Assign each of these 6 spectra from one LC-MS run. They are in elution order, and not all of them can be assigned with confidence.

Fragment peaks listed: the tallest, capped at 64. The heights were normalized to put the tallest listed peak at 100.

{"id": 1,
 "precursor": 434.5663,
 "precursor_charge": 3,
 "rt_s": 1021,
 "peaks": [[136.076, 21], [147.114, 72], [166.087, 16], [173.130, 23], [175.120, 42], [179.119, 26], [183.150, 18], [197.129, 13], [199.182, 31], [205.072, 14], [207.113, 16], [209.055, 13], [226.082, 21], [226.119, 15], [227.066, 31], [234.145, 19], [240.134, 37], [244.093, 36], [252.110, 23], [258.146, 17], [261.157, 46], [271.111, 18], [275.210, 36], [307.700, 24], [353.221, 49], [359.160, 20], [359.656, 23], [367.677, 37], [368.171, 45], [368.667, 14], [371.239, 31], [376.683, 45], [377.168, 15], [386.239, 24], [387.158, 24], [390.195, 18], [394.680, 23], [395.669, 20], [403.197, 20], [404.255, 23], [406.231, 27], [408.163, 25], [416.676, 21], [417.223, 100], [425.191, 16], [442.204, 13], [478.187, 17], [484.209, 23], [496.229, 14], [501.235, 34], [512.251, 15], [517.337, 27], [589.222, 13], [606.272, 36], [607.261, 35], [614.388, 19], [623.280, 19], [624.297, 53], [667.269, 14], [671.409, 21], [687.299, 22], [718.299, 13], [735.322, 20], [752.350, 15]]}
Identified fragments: 147.114 y1; 240.134 b2-H2O; 258.146 b2; 275.210 y2; 307.700 y5++; 386.239 y3-H2O; 404.255 y3; 484.209 b4-NH3; 501.235 b4; 517.337 y4; 614.388 y5; 671.409 y6; 687.299 b6
Hits:
1. KENEEGPIEKK isolated at M+1, firm, 99%
Formula: C55H93N15O21; Calculated mass: 1299.6670 Da; Bond coverage: 8 of 10; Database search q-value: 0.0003; Precursor neutral mass: 1300.677 Da (M+1 peak)

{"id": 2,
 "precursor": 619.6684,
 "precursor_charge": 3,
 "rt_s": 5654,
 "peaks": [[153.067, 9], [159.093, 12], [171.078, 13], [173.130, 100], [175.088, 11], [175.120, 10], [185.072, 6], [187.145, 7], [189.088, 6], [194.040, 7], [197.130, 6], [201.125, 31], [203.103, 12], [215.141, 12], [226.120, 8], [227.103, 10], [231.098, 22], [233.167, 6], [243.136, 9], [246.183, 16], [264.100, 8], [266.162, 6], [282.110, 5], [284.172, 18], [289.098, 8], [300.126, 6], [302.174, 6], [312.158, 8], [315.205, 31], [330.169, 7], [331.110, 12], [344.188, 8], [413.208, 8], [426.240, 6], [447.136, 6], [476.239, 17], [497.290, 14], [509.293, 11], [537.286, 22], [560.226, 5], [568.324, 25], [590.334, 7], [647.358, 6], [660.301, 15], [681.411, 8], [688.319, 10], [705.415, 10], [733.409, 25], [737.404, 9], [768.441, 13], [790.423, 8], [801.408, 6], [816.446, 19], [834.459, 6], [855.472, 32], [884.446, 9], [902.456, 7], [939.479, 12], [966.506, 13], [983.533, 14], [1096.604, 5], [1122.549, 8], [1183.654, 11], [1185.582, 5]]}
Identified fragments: 173.130 a2; 201.125 b2; 266.162 y2-H2O; 284.172 y2; 302.174 b3; 312.158 int(LES-H2O); 330.169 int(LES); 413.208 b4-H2O; 497.290 y5; 568.324 y6; 681.411 y7; 768.441 y8; 855.472 y9; 966.506 y10-NH3; 983.533 y10; 1096.604 y11; 1183.654 y12
Hits:
1. SLTELESLQSSIAGGVHK isolated at M+1, firm, 99%
Formula: C79H134N22O29; Calculated mass: 1854.9687 Da; Bond coverage: 11 of 17; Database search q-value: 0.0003; Precursor neutral mass: 1855.983 Da (M+1 peak)

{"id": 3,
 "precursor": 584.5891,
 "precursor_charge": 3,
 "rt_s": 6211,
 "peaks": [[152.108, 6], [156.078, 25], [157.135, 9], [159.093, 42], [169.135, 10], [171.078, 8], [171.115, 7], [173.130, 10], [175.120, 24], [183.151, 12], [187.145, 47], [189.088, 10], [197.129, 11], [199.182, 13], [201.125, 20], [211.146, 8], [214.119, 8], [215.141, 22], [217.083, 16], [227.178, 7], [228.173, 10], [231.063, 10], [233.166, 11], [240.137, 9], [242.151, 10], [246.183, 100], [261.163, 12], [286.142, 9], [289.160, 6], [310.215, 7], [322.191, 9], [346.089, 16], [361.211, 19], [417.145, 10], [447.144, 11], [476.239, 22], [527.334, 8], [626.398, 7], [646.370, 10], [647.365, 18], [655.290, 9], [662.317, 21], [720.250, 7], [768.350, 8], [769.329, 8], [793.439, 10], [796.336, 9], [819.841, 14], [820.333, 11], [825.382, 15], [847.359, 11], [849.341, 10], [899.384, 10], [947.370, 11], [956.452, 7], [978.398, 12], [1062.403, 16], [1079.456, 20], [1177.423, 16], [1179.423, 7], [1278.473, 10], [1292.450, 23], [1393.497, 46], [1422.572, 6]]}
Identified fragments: none
Hits: none found
Precursor neutral mass: 1750.745 Da

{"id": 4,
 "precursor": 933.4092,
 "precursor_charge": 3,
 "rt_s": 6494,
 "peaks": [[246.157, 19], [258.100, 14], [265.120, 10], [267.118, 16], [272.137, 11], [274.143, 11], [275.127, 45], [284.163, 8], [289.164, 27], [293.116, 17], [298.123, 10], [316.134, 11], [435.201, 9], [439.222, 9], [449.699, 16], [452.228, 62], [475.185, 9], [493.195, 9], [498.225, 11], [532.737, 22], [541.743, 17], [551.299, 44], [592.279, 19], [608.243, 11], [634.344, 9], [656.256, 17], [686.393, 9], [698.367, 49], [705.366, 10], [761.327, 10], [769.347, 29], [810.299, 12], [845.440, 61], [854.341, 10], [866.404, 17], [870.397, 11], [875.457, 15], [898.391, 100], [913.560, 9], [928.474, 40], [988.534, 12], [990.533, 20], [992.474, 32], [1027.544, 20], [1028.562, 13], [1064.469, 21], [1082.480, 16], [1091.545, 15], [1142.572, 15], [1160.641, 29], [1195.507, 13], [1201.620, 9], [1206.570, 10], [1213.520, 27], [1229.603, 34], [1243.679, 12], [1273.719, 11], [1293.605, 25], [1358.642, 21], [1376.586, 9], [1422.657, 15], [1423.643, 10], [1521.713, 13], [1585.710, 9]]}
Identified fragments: 265.120 int(YE-CO); 272.137 y2-NH3; 275.127 b2; 289.164 y2; 293.116 int(YE); 298.123 int(PSM-H2O); 316.134 int(PSM); 435.201 y3-NH3; 449.699 b6++; 452.228 y3; 475.185 b3-H2O; 493.195 b3; 498.225 b7++; 532.737 b8-H2O++; 541.743 b8++; 551.299 y4; 608.243 int(PSMYE); 656.256 b4; 698.367 y5; 769.347 b5; 845.440 y6; 854.341 b13++; 870.397 a6; 898.391 b6; 928.474 y7-CH4SO; 992.474 y7; 1027.544 y8-CH4SO; 1064.469 b8-H2O; 1082.480 b8; 1091.545 y8; 1142.572 y9-CH4SO; 1195.507 b9-H2O; 1206.570 y9; 1213.520 b9; 1229.603 y10-CH4SO; 1293.605 y10; 1358.642 y11-CH4SO; 1376.586 b10; 1422.657 y11; 1521.713 y12-CH4SO; 1585.710 y12
Hits:
1. HHW(diox)YLEPSMYESDVM(ox)FFVYNR, good, 90%
Formula: C129H172N30O37S2; Calculated mass: 2797.1941 Da; Error: +4.2 ppm; Bond coverage: 18 of 20; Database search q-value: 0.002; Precursor neutral mass: 2797.206 Da

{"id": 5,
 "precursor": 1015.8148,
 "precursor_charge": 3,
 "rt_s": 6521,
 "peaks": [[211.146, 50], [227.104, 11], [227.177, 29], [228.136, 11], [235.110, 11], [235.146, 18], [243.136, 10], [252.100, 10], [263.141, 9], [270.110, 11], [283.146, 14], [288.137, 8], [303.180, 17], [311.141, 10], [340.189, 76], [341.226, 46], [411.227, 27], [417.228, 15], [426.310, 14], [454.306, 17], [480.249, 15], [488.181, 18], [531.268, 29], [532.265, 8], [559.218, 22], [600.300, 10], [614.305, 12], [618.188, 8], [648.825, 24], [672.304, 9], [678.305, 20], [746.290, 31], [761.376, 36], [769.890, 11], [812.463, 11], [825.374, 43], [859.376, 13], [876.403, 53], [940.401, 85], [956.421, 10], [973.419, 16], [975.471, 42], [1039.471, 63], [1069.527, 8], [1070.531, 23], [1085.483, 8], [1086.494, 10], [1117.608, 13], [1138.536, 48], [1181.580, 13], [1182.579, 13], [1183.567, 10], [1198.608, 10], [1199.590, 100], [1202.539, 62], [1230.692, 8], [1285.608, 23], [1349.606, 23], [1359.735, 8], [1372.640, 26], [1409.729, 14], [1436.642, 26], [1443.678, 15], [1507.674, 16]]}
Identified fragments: 211.146 int(PL); 227.104 int(EP); 227.177 b2; 228.136 int(LN); 235.110 int(SF); 235.146 int(YV-CO); 243.136 int(LE); 263.141 int(YV); 283.146 int(FY-CO); 303.180 y2; 311.141 int(FY); 340.189 int(EPL); 411.227 int(PLEA); 417.228 y3; 426.310 a4; 454.306 b4; 531.268 y4; 600.300 b10++; 614.305 y5-CH4SO; 648.825 b11++; 678.305 y5; 761.376 b13-NH3++; 769.890 b13++; 812.463 b7; 825.374 y6; 876.403 y7-CH4SO; 940.401 y7; 975.471 y8-CH4SO; 1039.471 y8; 1138.536 y9-CH4SO; 1181.580 b10-H2O; 1182.579 b10-H2O M+1; 1199.590 b10; 1202.539 y9; 1285.608 y10-CH4SO; 1349.606 y10; 1372.640 y11-CH4SO; 1409.729 b12; 1436.642 y11; 1443.678 y12-CH4SO; 1507.674 y12
Hits:
1. LLNIKN(deam)DEEEPLEASFYVDFM(ox)NNQR, good, 95%
Formula: C133H201N33O47S; Calculated mass: 3044.4073 Da; Error: +5.0 ppm; Bond coverage: 17 of 24; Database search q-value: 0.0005; Precursor neutral mass: 3044.423 Da

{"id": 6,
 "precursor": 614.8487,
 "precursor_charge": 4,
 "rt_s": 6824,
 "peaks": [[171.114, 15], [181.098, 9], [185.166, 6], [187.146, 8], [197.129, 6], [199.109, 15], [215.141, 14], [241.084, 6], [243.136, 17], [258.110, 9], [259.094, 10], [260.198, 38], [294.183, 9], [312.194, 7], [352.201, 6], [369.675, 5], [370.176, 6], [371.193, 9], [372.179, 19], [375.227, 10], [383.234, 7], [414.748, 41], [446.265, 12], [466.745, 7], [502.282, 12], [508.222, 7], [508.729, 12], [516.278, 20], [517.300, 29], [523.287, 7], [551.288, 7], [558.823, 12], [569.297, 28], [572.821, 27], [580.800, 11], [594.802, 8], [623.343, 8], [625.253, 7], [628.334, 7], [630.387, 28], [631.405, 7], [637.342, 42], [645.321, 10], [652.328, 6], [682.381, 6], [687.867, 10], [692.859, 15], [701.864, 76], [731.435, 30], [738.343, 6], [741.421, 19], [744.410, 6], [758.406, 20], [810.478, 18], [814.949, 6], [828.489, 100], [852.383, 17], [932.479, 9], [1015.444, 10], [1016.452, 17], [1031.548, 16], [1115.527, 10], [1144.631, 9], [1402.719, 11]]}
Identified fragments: 171.114 int(PT-CO); 181.098 int(PT-H2O); 187.146 a2; 197.129 b2-H2O; 199.109 int(PT); 215.141 b2; 241.084 int(EE-H2O); 243.136 int(LE); 258.110 int(AAD); 259.094 int(EE); 260.198 y2; 294.183 int(LPT-H2O); 312.194 int(LPT); 352.201 b3; 371.193 int(LAAD); 372.179 int(LEE); 375.227 y3; 383.234 int(PTLA); 414.748 y8++; 446.265 y4; 466.745 b8++; 516.278 b9++; 517.300 y5; 569.297 int(PTLAAD); 572.821 b10++; 628.334 b11-H2O++; 630.387 y6; 637.342 b11++; 692.859 b12-H2O++; 701.864 b12++; 731.435 y7; 758.406 b13++; 810.478 y8-H2O; 814.949 b14++; 828.489 y8; 932.479 b8; 1031.548 b9; 1144.631 b10; 1402.719 b12
Hits:
1. LTHKHD(-h2o)AFVLEEILPTLAADLK, fair, 75%
2. LT(-h2o)HKHDAFVLEEILPTLAADLK, speculative, 5%
Precursor neutral mass: 2455.366 Da

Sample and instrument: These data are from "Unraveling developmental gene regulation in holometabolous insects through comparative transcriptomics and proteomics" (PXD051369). The analysed material came from Bombyx mori. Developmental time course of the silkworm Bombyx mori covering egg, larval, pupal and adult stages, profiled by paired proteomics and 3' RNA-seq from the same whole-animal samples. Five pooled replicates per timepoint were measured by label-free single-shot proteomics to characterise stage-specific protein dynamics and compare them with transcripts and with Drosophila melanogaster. Cryo-milled whole animals lysed in LDS/DTT, short NuPAGE gel run, in-gel trypsin digestion, C18 StageTips; 50 cm C18 nanoLC, Orbitrap Exploris 480, positive mode, top-20 DDA; MaxQuant LFQ. Sample conditions: material: whole animal; time: egg, freshly laid (white); stage: egg. Cleaved with trypsin. Fragmentation was carried out by HCD, with Orbitrap Exploris 480 as the instrument.